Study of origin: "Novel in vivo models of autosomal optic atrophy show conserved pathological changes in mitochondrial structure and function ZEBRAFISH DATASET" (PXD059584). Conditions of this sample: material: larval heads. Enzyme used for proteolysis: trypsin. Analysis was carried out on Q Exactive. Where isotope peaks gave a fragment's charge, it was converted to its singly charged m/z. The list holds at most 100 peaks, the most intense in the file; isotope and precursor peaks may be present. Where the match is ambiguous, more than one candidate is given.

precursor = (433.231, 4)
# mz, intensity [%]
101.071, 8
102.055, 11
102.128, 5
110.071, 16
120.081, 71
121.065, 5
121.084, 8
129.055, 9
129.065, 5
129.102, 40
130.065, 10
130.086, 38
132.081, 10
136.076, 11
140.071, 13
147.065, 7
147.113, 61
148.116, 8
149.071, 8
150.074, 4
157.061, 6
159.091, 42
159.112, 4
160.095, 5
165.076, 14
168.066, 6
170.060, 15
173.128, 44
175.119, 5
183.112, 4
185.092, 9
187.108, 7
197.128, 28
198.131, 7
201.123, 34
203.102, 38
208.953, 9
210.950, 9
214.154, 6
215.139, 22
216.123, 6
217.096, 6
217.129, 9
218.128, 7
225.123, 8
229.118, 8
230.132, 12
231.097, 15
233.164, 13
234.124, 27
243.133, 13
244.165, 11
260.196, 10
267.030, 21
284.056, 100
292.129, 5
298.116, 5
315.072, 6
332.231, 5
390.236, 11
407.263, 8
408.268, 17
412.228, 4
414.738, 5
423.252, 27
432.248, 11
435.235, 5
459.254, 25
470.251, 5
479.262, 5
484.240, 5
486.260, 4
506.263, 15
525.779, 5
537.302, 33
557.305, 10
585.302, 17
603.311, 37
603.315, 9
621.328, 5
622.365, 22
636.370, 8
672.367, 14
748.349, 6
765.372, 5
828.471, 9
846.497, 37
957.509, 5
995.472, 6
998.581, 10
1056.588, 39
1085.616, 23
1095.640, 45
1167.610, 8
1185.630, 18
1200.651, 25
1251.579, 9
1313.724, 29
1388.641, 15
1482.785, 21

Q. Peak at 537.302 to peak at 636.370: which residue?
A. That is a gap of 99.068, so it matches valine (V) (residue mass 99.068).

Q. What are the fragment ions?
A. 147.113 y1 +K, 390.236 y4 +GSV, 537.302 y5 +F, 636.370 y6 +V, 1085.616 y10, 1200.651 y11 +D, 1313.724 y12 +L, 231.097 b2 +TE, 995.472 b8, 129.102 y1-H2O, 130.086 y1-NH3, 187.108 y4-NH3++, 1482.785 y13-NH3, 203.102 a2, 292.129 int. FGS, 102.055 immonium E, 110.071 immonium H, 120.081 immonium F, 159.091 immonium W, 121.084 immonium F isotope, 148.116 y1 isotope, 160.095 immonium W isotope

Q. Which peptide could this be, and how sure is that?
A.
1. TEWLDGRHVVFGSVK, confident, 99%

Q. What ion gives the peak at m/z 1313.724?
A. At m/z 1313.724: y12, corresponding to the last 12 residues (LDGRHVVFGSVK), charge 1+.

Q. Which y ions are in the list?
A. y1, y4, y5, y6, y10, y11 and y12.

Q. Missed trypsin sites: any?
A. 1: after R7.